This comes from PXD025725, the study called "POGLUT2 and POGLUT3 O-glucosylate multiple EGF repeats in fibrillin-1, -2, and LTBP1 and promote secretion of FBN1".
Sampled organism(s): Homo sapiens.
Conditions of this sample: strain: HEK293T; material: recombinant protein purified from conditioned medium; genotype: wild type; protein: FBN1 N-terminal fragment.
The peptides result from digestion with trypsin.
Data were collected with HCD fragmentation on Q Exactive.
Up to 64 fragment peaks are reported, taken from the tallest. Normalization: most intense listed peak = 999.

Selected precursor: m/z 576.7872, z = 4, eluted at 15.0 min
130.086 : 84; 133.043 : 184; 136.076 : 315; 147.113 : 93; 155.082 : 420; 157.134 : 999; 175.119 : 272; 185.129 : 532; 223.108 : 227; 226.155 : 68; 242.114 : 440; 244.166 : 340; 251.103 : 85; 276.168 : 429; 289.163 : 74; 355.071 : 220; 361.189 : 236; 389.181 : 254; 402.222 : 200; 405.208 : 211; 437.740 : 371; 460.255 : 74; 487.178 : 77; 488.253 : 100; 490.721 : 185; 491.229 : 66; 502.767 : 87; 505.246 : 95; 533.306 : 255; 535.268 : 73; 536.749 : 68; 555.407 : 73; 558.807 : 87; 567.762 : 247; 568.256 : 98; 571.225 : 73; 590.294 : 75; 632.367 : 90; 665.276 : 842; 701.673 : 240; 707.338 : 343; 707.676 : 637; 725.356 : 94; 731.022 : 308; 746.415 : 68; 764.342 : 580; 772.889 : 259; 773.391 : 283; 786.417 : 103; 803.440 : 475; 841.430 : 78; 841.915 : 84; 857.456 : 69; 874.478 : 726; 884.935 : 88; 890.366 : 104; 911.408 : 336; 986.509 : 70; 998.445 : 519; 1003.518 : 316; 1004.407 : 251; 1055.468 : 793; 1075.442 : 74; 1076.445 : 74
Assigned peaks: 175.12 [y1]; 276.17 [y2]; 405.21 [y3]; 533.31 [y4]; 632.37 [y5]; 746.42 [y6]; 803.44 [y7]; 402.22 [y7²⁺]; 874.48 [y8]; 437.74 [y8²⁺]; 1003.52 [y9]; 558.81 [y10²⁺]; 772.89 [y15²⁺]; 841.43 [y16²⁺]; 884.94 [y17²⁺]; 590.29 [y17³⁺]; 707.34 [y20³⁺]; 731.02 [y21³⁺]; 185.13 [b2]; 786.42 [y7-NH3]; 857.46 [y8-NH3]; 986.51 [y9-NH3]; 157.13 [a2]; 244.17 [a3]; 223.11 [internal SY-CO]; 251.10 [internal SY]; 136.08 [imm. Y]; 707.68 [y20³⁺+i]; 773.39 [y15²⁺+i]
Putative peptide: LASYTSHGADANLEAGNVKETR
Confidence in the match: 99%
Chemical formula: C96H154N30O36
Bond coverage: 15 of 21
Protein's organism: Homo sapiens
Precursor neutral mass: 2303.120 Da
Termini: one end was not made by the enzyme
Residues whose order the peaks leave open: S3-T5, G8-N12